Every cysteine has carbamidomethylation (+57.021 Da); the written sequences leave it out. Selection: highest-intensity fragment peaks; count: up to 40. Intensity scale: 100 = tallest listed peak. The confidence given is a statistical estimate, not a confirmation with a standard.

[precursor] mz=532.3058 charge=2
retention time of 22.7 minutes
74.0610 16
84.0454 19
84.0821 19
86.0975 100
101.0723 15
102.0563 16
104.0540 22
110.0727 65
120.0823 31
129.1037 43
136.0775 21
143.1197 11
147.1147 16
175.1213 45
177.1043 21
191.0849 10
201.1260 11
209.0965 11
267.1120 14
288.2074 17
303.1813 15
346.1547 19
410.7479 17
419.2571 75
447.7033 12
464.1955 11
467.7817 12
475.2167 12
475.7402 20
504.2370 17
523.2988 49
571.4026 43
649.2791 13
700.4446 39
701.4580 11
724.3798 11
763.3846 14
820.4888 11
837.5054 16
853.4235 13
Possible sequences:
1. EPHEGLLLR, 99%
PTMs: none | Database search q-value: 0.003 | Source protein: Amino acid transporter heavy chain SLC3A2 (SLC3A2, P08195) | Observed mass: 1062.597 Da | Peptide ends: one end was not made by the enzyme | Stretches of unproven order: G5-L7
Labelled peaks:
74.0610 16 none
84.0454 19 imm E-H2O
84.0821 19 none
86.0975 100 imm L/I
101.0723 15 none
102.0563 16 a1
104.0540 22 none
110.0727 65 imm H
120.0823 31 none
129.1037 43 none
136.0775 21 none
143.1197 11 none
147.1147 16 none
175.1213 45 y1
177.1043 21 none
191.0849 10 none
201.1260 11 none
209.0965 11 b2-H2O
267.1120 14 internal HE
288.2074 17 y2
303.1813 15 none
346.1547 19 b3-H2O
410.7479 17 y7-NH3^2+
419.2571 75 y7^2+
447.7033 12 none
464.1955 11 none
467.7817 12 y8^2+
475.2167 12 none
475.7402 20 none
504.2370 17 none
523.2988 49 parent-H2O^2+
571.4026 43 y5
649.2791 13 none
700.4446 39 y6
701.4580 11 none
724.3798 11 none
763.3846 14 none
820.4888 11 y7-NH3
837.5054 16 y7
853.4235 13 none

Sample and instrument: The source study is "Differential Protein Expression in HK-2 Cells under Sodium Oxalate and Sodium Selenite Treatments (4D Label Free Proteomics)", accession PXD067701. Sample origin: Homo sapiens. Conditions of this sample: strain: HK-2; material: cells. Cleavage enzyme: trypsin. Note that the data were acquired on Q Exactive with HCD fragmentation.